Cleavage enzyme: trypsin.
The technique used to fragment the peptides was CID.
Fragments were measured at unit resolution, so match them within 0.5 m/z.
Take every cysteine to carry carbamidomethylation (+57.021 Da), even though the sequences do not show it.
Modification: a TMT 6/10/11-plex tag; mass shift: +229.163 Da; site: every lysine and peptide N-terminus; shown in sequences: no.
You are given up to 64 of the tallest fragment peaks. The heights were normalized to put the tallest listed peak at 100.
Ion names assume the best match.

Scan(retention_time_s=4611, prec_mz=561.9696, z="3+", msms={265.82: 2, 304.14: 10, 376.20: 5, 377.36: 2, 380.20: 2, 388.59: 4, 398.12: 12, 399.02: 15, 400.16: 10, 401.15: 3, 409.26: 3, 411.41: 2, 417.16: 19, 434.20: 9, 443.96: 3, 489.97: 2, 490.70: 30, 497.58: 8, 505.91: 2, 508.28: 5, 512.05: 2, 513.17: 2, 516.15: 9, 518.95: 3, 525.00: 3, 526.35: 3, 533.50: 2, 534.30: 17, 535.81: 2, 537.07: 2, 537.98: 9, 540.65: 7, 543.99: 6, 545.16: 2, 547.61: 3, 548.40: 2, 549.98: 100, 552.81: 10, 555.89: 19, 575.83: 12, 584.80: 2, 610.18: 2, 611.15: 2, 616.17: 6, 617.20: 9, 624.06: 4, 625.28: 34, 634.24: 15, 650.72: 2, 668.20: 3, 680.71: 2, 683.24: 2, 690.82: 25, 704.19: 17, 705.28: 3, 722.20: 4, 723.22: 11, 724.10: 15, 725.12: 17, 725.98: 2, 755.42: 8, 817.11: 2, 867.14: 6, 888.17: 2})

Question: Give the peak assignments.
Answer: y2 304.14 | y3 417.16 | y4 516.15 | y5 617.20 | y6 704.19 | y7^2+ 409.26 | b6 867.14 | b6^2+ 434.20 | b7^2+ 490.70 | b8^2+ 534.30 | b10^2+ 634.24 | b11^2+ 690.82 | b12^2+ 755.42 | b9-H2O^2+ 575.83 | b10-H2O^2+ 625.28 | y3-H2O or b5^2+ 399.02 | p-H2O^3+ 555.89 | y6 isotope 705.28

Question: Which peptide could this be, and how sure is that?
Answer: TGTFCALSTVLER
Assignment confidence: firm

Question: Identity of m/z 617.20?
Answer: The annotation at m/z 617.20 is y5, which stands for the last 5 residues (TVLER), charge 1+.